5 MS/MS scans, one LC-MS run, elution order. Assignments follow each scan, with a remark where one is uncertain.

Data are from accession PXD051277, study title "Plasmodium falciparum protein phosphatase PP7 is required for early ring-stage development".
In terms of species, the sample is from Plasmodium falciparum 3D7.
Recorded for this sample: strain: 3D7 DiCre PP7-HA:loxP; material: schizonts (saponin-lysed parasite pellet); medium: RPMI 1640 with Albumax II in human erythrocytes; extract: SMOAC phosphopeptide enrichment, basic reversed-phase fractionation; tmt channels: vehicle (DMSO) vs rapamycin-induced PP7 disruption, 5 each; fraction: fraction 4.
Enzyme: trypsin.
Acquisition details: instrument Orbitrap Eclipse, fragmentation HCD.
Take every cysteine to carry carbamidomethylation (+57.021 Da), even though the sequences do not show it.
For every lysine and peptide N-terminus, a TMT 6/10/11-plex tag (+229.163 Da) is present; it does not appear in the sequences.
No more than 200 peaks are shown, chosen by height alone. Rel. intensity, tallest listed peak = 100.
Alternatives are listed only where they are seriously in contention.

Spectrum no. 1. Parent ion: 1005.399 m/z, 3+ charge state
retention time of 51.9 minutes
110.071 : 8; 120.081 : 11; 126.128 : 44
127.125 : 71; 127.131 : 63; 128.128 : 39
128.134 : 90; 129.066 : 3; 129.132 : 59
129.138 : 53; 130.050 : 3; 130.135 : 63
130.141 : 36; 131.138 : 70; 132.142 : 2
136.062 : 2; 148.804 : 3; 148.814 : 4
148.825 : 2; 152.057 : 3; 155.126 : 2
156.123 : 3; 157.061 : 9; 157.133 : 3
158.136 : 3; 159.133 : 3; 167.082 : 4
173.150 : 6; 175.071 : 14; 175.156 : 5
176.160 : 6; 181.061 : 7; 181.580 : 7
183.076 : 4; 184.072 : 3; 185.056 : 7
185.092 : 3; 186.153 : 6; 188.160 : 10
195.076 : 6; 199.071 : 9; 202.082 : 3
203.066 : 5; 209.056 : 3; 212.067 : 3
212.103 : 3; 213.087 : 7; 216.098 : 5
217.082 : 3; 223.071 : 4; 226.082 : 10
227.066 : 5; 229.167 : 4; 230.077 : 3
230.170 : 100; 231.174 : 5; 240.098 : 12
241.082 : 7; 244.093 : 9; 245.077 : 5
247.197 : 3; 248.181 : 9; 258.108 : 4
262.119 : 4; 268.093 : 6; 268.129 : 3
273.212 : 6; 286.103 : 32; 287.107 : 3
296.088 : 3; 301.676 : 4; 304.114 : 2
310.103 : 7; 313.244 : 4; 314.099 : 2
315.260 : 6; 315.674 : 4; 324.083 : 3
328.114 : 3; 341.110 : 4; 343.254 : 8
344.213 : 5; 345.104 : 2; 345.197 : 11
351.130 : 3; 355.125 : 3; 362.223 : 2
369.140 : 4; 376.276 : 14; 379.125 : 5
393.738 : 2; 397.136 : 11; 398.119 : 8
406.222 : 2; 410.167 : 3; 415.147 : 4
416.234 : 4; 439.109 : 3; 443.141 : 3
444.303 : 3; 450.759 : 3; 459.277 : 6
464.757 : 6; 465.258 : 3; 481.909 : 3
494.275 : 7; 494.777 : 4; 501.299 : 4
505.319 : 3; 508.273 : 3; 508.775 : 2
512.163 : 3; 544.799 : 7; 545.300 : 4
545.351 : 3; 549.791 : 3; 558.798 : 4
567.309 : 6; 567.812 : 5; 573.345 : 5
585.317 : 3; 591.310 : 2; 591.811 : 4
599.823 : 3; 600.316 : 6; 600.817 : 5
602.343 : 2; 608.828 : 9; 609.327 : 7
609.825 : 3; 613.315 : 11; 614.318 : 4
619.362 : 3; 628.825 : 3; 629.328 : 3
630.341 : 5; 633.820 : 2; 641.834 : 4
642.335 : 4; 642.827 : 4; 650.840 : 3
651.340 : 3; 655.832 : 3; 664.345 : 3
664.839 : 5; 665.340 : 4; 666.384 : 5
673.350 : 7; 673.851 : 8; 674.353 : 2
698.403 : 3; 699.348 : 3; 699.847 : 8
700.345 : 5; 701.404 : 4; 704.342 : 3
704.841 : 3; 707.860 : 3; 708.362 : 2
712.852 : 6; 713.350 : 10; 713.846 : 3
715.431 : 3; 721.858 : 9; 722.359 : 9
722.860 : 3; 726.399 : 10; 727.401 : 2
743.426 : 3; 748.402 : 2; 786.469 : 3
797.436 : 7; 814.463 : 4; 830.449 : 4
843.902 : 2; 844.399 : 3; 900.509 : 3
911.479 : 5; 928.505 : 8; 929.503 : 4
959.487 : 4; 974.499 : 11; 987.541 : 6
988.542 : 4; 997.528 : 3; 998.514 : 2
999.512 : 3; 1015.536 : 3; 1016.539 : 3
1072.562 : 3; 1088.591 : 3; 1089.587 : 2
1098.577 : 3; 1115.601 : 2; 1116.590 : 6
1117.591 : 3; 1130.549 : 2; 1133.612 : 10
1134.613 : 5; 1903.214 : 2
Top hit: DRELANSTM[+15.9949]ENFNENDDENEES[+79.9663]S - fairly confident
Elemental formula: C112[13C]4H178N32[15N]O57PS
Order taken from the database: M9-S23
Ions assigned:
345.197,b1+ +D
501.299,b2+ +R
630.341,b3+ +E
315.674,b3++
743.426,b4+ +L
814.463,b5+ +A
928.505,b6+ +N
464.757,b6++
1015.536,b7+ +S
508.273,b7++
1116.590,b8+ +T
558.798,b8++
175.071,y2-H3PO4+
304.114,y3-H3PO4+
613.315,b3-NH3+
726.399,b4-NH3+
797.436,b5-NH3+
911.479,b6-NH3+
997.528,b7-H2O+
998.514,b7-NH3+
1098.577,b8-H2O+
549.791,b8-H2O++
602.343,a3+
715.431,a4+
786.469,a5+
900.509,a6+
987.541,a7+
1088.591,a8+
120.081,imm. F
230.170,cleaved tag
126.128,reporter
127.125,reporter
127.131,reporter
128.128,reporter
128.134,reporter
129.132,reporter
129.138,reporter
130.135,reporter
130.141,reporter
131.138,reporter
132.142,reporter 13C
231.174,cleaved tag 13C
465.258,b6++ 13C
508.775,b7++ 13C
614.318,b3-NH3+ 13C
727.401,b4-NH3+ 13C
929.503,b6+ 13C
988.542,a7+ 13C
999.512,b7-NH3+ 13C
1016.539,b7+ 13C
1089.587,a8+ 13C
1117.591,b8+ 13C

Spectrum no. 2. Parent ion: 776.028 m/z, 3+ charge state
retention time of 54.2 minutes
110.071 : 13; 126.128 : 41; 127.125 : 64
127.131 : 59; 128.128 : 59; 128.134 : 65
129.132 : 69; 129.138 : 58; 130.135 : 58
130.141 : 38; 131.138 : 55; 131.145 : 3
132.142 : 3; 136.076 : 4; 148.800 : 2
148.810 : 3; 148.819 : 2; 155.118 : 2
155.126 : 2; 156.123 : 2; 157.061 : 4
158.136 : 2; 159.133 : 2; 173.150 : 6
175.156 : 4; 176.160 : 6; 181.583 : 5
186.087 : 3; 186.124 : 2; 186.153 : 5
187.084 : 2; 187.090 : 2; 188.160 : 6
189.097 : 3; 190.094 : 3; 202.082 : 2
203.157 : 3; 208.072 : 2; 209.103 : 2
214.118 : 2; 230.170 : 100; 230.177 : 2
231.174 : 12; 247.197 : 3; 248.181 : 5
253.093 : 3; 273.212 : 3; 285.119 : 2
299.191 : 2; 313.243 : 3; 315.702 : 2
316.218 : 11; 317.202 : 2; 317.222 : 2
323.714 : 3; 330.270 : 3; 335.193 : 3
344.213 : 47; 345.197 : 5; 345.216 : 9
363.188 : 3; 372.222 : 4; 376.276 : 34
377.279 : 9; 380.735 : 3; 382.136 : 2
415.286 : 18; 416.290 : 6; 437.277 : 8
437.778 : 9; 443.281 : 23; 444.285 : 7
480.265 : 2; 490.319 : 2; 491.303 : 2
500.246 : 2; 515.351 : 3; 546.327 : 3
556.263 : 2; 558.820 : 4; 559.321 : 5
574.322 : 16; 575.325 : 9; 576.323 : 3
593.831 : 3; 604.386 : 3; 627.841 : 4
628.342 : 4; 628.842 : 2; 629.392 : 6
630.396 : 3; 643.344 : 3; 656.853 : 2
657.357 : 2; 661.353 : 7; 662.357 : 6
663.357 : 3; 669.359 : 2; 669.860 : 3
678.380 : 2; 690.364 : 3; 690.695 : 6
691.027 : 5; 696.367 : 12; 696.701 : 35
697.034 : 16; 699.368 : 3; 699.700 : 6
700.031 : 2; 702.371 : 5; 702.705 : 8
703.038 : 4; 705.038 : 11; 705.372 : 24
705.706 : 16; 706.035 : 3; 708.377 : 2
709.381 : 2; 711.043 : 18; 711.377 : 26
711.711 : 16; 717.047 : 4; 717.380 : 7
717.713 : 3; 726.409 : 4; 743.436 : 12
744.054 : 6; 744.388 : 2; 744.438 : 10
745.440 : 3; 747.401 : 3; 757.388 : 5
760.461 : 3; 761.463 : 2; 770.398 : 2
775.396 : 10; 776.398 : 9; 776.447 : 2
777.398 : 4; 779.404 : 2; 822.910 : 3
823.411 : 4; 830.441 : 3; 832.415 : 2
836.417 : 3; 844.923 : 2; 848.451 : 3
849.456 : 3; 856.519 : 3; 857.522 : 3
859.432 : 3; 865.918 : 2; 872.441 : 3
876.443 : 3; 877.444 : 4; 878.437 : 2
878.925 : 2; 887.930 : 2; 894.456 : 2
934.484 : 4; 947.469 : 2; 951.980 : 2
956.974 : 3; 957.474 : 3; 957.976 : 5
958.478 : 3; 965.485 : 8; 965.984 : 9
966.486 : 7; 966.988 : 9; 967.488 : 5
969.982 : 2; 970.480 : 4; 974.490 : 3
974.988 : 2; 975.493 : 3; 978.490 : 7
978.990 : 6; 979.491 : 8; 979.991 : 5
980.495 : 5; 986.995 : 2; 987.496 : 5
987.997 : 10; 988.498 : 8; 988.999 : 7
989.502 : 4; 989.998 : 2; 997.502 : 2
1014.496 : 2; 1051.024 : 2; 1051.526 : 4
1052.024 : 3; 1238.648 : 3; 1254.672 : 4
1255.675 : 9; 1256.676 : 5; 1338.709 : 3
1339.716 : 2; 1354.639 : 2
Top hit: NVMSNTS[+79.9663]S[+79.9663]NEINNRK - fairly confident
Elemental formula: C82[13C]8H156N26[15N]2O37P2S
Order taken from the database: N5-T6, N9-E10, N13-R14
Ions assigned:
376.276,y1+ +K
323.714,y3++ +NR
760.461,y4+ +N
380.735,y4++
437.277,y5++ +I
558.820,y7++ +NE
344.213,b1+ +N
443.281,b2+ +V
574.322,b3+ +M
661.353,b4+ +S
876.443,b6+ +NT
515.351,y2-NH3+
629.392,y3-NH3+
743.436,y4-NH3+
372.222,y4-NH3++
856.519,y5-NH3+
643.344,b4-H2O+
757.388,b5-H2O+
316.218,a1+
415.286,a2+
546.327,a3+
848.451,a6+
230.170,cleaved tag
126.128,reporter
127.125,reporter
127.131,reporter
128.128,reporter
128.134,reporter
129.132,reporter
129.138,reporter
130.135,reporter
130.141,reporter
131.138,reporter
131.145,reporter
132.142,reporter 13C
231.174,cleaved tag 13C
317.222,a1+ 13C
345.216,b1+ 13C
377.279,y1+ 13C
416.290,a2+ 13C
444.285,b2+ 13C
559.321,y7++ 13C
575.325,b3+ 13C
576.323,b3+ 13C2
630.396,y3-NH3+ 13C
662.357,b4+ 13C
663.357,b4+ 13C2
744.438,y4-NH3+ 13C
745.440,y4-NH3+ 13C2
761.463,y4+ 13C
849.456,a6+ 13C
857.522,y5-NH3+ 13C

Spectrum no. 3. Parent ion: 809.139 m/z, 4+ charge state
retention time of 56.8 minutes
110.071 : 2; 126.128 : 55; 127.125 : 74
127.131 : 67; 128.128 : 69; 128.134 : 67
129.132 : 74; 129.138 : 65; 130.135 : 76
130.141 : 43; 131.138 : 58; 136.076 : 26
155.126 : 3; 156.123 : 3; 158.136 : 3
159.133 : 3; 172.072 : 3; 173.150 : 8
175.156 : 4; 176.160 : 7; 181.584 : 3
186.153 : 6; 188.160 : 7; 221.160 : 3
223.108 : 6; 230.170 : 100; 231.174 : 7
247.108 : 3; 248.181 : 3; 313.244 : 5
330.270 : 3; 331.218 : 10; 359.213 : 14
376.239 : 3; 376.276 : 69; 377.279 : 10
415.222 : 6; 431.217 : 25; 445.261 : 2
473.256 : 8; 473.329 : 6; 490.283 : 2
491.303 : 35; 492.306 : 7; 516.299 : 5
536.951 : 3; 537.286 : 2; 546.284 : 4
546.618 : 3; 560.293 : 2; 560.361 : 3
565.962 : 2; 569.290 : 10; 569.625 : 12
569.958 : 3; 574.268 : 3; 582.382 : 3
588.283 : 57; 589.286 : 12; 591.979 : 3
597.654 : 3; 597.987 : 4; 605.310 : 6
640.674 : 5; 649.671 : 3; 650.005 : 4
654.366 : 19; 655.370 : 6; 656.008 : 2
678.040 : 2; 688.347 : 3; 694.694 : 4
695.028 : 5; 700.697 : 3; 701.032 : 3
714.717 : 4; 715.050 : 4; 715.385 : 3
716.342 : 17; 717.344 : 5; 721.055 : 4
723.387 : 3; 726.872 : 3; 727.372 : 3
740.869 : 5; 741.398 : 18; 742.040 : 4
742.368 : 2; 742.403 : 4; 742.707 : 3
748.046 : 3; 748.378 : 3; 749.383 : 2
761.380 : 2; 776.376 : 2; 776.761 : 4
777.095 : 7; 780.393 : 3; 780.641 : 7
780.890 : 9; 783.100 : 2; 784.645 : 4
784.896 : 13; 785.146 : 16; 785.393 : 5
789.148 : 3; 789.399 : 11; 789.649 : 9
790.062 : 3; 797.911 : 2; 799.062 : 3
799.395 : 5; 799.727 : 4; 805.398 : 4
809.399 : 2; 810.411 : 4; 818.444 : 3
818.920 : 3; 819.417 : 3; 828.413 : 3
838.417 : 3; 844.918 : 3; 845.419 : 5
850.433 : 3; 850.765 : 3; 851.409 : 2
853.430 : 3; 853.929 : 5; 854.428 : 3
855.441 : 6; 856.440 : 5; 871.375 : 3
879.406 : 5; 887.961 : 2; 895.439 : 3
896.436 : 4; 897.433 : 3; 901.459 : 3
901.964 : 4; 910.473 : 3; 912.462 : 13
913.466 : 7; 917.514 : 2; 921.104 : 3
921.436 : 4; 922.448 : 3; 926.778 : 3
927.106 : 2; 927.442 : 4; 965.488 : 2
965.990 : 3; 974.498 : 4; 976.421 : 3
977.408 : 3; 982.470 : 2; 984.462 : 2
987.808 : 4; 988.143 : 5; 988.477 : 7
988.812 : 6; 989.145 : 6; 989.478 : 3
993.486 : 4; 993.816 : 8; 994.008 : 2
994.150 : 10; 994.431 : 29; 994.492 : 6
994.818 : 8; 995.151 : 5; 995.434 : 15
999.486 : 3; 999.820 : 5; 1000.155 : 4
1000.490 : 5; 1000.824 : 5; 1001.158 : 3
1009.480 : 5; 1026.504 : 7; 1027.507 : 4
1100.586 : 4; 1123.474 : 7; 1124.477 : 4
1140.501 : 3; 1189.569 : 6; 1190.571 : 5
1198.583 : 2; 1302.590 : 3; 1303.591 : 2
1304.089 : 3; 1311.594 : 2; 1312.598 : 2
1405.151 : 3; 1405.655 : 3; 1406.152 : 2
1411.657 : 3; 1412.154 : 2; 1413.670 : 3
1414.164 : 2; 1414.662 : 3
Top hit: ENDQYDEKRS[+79.9663]IQYNGNSYDK - confident
Elemental formula: C127[13C]12H213N33[15N]3O50P
Order taken from the database: S10-Q12
Ions assigned:
376.276,y1+ +K
491.303,y2+ +D
654.366,y3+ +Y
741.398,y4+ +S
855.441,y5+ +N
912.462,y6+ +G
1026.504,y7+ +N
1189.569,y8+ +Y
921.104,y18+++
359.213,b1+ +E
473.256,b2+ +N
588.283,b3+ +D
716.342,b4+ +Q
879.406,b5+ +Y
994.431,b6+ +D
1123.474,b7+ +E
740.869,b8++ +K
818.920,b9++ +R
546.284,b9+++
723.387,y4-H2O+
838.417,y5-NH3+
895.439,y6-NH3+
1009.480,y7-NH3+
828.413,y12-H3PO4++
976.421,b6-H2O+
977.408,b6-NH3+
853.430,b10-H3PO4++
331.218,a1+
445.261,a2+
560.293,a3+
688.347,a4+
851.409,a5+
784.645,precursor-H3PO4++++
172.072,int(NG)
810.411,int(EKRS[+79.9663])
136.076,imm. Y
230.170,cleaved tag
126.128,reporter
127.125,reporter
127.131,reporter
128.128,reporter
128.134,reporter
129.132,reporter
129.138,reporter
130.135,reporter
130.141,reporter
131.138,reporter
231.174,cleaved tag 13C
377.279,y1+ 13C
492.306,y2+ 13C
546.618,b9+++ 13C
589.286,b3+ 13C
655.370,y3+ 13C
717.344,b4+ 13C
742.403,y4+ 13C
784.896,precursor-H3PO4++++ 13C
785.146,precursor-H3PO4++++ 13C2
785.393,precursor-H3PO4++++ 13C3
819.417,b9++ 13C
853.929,b10-H3PO4++ 13C
854.428,b10-H3PO4++ 13C2
856.440,y5+ 13C
896.436,y6-NH3+ 13C
897.433,y6-NH3+ 13C2
913.466,y6+ 13C
921.436,y18+++ 13C
1027.507,y7+ 13C
1124.477,b7+ 13C
1190.571,y8+ 13C

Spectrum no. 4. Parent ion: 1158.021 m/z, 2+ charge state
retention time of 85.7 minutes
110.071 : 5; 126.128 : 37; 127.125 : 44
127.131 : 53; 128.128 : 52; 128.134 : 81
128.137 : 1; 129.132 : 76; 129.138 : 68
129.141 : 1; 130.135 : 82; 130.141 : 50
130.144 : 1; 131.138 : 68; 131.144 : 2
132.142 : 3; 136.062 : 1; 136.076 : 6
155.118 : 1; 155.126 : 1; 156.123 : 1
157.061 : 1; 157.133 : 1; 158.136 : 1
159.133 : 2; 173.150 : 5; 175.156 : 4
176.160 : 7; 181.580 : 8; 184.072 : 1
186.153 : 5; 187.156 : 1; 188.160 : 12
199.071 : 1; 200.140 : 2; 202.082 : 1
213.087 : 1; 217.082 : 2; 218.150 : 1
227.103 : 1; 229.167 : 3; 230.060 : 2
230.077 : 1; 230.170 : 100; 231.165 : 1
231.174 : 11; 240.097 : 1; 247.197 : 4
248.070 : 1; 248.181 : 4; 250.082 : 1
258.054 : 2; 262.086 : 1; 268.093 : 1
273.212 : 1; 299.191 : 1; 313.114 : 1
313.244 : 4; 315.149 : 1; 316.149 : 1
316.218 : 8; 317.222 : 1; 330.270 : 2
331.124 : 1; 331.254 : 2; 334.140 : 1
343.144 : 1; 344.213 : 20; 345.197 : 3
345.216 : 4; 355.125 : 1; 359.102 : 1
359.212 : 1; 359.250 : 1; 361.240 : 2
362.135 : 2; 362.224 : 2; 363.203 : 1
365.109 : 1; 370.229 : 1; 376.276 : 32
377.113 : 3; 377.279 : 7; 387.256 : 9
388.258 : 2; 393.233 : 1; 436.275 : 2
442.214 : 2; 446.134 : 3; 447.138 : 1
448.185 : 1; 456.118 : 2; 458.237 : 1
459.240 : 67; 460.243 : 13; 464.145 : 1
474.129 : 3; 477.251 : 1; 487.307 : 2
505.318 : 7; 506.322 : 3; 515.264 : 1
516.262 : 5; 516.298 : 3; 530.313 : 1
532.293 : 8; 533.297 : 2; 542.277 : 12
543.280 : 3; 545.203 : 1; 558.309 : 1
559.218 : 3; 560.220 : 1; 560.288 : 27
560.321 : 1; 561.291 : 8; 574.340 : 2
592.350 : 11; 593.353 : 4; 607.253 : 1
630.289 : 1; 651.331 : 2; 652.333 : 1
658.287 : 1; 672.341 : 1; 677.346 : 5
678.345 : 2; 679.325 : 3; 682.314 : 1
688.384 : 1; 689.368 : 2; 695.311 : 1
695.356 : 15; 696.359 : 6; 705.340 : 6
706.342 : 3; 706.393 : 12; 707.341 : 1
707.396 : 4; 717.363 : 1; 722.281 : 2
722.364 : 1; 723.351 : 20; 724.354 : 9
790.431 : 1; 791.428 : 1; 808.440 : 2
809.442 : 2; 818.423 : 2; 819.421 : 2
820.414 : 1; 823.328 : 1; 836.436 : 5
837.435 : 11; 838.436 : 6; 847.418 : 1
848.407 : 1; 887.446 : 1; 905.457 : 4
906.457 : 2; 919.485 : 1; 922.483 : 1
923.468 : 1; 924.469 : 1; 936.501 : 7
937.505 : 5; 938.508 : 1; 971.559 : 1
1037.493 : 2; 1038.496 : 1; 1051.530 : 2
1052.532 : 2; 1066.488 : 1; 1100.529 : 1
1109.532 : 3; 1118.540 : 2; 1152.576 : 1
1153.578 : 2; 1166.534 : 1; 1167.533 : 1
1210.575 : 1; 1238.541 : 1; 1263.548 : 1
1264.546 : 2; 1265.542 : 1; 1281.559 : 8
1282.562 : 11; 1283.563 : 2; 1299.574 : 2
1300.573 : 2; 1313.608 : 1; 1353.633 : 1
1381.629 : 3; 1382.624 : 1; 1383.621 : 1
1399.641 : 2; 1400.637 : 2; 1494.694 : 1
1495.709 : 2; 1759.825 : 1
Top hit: NDTYIS[+79.9663]CTDVMNSEK - leaning; or NDTYISCT[+79.9663]DVMNSEK - doubtful
The doubt is over which residue is modified.
Ions assigned for the leading candidate:
376.276,y1+ +K
505.318,y2+ +E
592.350,y3+ +S
706.393,y4+ +N
837.435,y5+ +M
936.501,y6+ +V
1051.530,y7+ +D
1152.576,y8+ +T
344.213,b1+ +N
459.240,b2+ +D
560.288,b3+ +T
723.351,b4+ +Y
836.436,b5+ +I
359.250,y1-NH3+
487.307,y2-H2O+
574.340,y3-H2O+
688.384,y4-H2O+
689.368,y4-NH3+
820.414,y5-NH3+
1381.629,y10-H3PO4+
442.214,b2-NH3+
542.277,b3-H2O+
705.340,b4-H2O+
818.423,b5-H2O+
905.457,b6-H3PO4+
1166.534,b8-H3PO4+
1281.559,b9-H3PO4+
316.218,a1+
532.293,a3+
695.356,a4+
808.440,a5+
184.072,int(NS-H2O)
199.071,int(DT-H2O)
202.082,int(NS)
217.082,int(DT)
262.086,int(CT)
313.114,int(NSE-H2O)
316.149,int(TDV)
331.124,int(NSE)
359.102,int(CTD-H2O)
377.113,int(CTD)
545.203,int(TYIS[+79.9663])
136.076,imm. Y
230.170,cleaved tag
126.128,reporter
127.125,reporter
127.131,reporter
128.128,reporter
128.134,reporter
128.137,reporter
129.132,reporter
129.138,reporter
129.141,reporter
130.135,reporter
130.141,reporter
130.144,reporter
131.138,reporter
131.144,reporter
132.142,reporter 13C
231.174,cleaved tag 13C
317.222,a1+ 13C
345.216,b1+ 13C
377.279,y1+ 13C
460.243,b2+ 13C
506.322,y2+ 13C
533.297,a3+ 13C
543.280,b3-H2O+ 13C
561.291,b3+ 13C
593.353,y3+ 13C
696.359,a4+ 13C
706.342,b4-H2O+ 13C
707.341,b4-H2O+ 13C2
707.396,y4+ 13C
724.354,b4+ 13C
809.442,a5+ 13C
819.421,b5-H2O+ 13C
838.436,y5+ 13C
906.457,b6-H3PO4+ 13C
937.505,y6+ 13C
938.508,y6+ 13C2
1052.532,y7+ 13C
1153.578,y8+ 13C
1167.533,b8-H3PO4+ 13C
1282.562,b9-H3PO4+ 13C
1283.563,b9-H3PO4+ 13C2
1382.624,y10-H3PO4+ 13C
1383.621,y10-H3PO4+ 13C2

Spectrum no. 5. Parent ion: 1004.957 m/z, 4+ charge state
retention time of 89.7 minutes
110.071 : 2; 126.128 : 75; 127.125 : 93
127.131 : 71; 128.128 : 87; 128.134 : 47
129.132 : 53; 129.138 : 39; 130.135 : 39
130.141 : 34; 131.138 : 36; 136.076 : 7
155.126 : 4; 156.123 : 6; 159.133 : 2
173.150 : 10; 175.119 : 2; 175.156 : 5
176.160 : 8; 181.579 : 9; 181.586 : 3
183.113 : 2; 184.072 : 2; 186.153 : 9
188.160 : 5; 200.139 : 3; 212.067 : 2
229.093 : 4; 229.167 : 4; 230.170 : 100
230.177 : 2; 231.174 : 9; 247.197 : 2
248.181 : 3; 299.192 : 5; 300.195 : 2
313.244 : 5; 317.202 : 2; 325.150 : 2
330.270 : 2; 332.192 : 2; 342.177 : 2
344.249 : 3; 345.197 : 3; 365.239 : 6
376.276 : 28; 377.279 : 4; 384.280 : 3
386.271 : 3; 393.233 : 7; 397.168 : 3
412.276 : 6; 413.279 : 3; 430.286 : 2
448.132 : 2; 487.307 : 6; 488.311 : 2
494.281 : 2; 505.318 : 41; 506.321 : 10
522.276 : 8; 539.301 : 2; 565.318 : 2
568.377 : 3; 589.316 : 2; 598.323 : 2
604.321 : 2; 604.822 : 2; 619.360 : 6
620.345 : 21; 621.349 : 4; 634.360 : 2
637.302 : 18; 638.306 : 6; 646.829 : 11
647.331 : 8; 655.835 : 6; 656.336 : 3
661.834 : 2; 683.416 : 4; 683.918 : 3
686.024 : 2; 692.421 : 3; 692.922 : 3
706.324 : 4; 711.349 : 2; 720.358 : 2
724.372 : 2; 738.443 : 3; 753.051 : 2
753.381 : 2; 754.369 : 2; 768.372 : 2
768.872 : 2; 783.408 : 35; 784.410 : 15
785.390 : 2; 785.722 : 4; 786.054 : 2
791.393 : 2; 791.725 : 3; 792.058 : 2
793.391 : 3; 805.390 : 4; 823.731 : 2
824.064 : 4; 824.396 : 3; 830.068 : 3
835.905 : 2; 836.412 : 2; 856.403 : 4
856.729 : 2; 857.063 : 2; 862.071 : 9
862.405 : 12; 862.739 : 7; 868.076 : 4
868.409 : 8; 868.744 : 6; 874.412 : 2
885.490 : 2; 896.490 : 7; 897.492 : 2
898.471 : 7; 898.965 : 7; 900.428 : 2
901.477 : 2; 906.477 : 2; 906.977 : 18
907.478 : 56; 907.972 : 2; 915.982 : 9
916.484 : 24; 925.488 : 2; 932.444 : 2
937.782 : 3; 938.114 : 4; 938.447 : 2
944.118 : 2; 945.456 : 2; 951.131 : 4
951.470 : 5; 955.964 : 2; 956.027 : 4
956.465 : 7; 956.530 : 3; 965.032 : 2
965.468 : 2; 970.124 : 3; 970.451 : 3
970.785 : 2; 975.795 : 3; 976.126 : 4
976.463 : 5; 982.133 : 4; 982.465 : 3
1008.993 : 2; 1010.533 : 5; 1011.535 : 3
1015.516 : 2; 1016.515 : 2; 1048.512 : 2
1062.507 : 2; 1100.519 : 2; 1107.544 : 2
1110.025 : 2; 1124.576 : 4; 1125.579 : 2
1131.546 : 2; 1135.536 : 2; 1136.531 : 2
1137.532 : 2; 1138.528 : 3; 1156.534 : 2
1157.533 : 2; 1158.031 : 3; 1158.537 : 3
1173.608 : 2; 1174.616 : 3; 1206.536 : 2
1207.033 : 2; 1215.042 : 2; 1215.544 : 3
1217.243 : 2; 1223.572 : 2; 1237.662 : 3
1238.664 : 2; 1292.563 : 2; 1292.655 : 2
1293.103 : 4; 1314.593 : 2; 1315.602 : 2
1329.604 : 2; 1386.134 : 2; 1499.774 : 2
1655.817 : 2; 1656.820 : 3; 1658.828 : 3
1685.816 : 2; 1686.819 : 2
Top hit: YEDS[+79.9663]KNDENYKNS[+79.9663]DDDINNIYDEK - leaning; or YEDS[+79.9663]KNDENY[+79.9663]KNSDDDINNIYDEK - doubtful
The doubt is over which residue is modified.
Ions assigned for the leading candidate:
376.276,y1+ +K
505.318,y2+ +E
620.345,y3+ +D
783.408,y4+ +Y
896.490,y5+ +I
1010.533,y6+ +N
1124.576,y7+ +N
1237.662,y8+ +I
393.233,b1+ +Y
522.276,b2+ +E
637.302,b3+ +D
487.307,y2-H2O+
1107.544,y7-NH3+
706.324,b4-H3PO4+
589.316,b6-H3PO4++
1292.655,b7-H3PO4+
646.829,b7-H3PO4++
711.349,b8-H3PO4++
768.372,b9-H3PO4++
365.239,a1+
494.281,a2+
342.177,int(INN)
136.076,imm. Y
230.170,cleaved tag
126.128,reporter
127.125,reporter
127.131,reporter
128.128,reporter
128.134,reporter
129.132,reporter
129.138,reporter
130.135,reporter
130.141,reporter
131.138,reporter
231.174,cleaved tag 13C
377.279,y1+ 13C
488.311,y2-H2O+ 13C
506.321,y2+ 13C
621.349,y3+ 13C
638.306,b3+ 13C
647.331,b7-H3PO4++ 13C
768.872,b9-H3PO4++ 13C
784.410,y4+ 13C
897.492,y5+ 13C
1011.535,y6+ 13C
1125.579,y7+ 13C
1238.664,y8+ 13C